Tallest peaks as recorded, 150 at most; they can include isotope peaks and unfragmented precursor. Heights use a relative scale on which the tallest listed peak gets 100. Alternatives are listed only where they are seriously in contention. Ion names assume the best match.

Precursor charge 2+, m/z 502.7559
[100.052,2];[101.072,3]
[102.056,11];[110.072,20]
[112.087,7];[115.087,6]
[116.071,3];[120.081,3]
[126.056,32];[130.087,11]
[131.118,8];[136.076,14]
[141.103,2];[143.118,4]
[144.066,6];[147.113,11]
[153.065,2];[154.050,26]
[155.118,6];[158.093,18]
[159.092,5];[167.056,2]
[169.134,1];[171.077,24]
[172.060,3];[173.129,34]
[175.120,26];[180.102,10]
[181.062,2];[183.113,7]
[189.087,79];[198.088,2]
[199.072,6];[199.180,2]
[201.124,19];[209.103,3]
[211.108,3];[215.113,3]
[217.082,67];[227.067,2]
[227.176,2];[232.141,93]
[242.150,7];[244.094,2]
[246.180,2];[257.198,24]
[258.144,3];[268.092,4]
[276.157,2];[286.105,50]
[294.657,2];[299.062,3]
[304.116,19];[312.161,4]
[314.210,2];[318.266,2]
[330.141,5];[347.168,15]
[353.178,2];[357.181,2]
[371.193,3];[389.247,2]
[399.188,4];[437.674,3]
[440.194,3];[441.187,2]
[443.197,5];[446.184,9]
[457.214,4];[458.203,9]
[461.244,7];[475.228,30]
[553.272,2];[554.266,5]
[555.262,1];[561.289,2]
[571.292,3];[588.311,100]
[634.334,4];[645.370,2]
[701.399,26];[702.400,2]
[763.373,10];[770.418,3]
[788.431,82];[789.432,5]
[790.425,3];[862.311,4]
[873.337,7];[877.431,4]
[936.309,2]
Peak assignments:
y1 175.120
y2 232.141
y3 347.168
y4 475.228
y5 588.311
y5(2+) 294.657
y6 701.399
y7 788.431
b2 217.082
b3 304.116
y1-NH3 158.093
y2-NH3 215.113
y3-NH3 330.141
y4-H2O 457.214
y4-NH3 458.203
y5-NH3 571.292
y7-H2O 770.418
b2-H2O 199.072
b3-H2O 286.105
b4-H2O 399.188
a2 189.087
internal-SI-CO 173.129
internal-SI-H2O 183.113
internal-IL-CO 199.180
internal-SI 201.124
internal-IL 227.176
internal-LQ 242.150
internal-QD 244.094
internal-SIL 314.210
internal-LQD 357.181
imm Q 101.072
imm E 102.056
imm R-NH3 112.087
y6+i 702.400
y7+i 789.432
Peptide: SESILQDGR (prob. 0.99)
PTMs: none | Elemental formula: C40H69N13O17 | Calculated mass: 1003.4934 Da | Backbone bonds with an ion: 7 of 8 | Neutral mass: 1003.497 Da

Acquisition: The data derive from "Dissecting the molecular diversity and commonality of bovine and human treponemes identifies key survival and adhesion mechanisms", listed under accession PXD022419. Experimental condition: material: cell pellet. Digestion protease: trypsin. Instrument for these spectra: Q Exactive.